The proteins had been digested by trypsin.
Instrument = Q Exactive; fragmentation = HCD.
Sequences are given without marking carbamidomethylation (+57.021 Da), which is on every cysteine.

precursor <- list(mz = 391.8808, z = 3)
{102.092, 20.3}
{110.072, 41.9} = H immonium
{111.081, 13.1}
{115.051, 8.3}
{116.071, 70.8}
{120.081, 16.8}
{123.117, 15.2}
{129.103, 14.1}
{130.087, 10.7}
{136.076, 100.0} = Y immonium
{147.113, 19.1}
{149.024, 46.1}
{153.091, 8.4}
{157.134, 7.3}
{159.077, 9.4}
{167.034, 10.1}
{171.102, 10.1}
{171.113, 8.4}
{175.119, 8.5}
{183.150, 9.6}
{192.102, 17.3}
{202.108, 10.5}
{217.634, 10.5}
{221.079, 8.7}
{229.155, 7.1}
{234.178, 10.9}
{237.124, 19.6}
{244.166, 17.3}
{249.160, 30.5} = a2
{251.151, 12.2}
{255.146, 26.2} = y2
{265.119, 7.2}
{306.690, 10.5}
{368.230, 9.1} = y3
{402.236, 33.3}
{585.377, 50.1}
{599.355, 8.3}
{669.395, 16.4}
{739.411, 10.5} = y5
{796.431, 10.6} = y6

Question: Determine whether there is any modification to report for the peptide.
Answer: Yes. What should be reported: a diglycine remnant of ubiquitin on K6.

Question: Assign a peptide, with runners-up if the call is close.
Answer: IYTGEK[+114.0429]LHV (confidence 99%)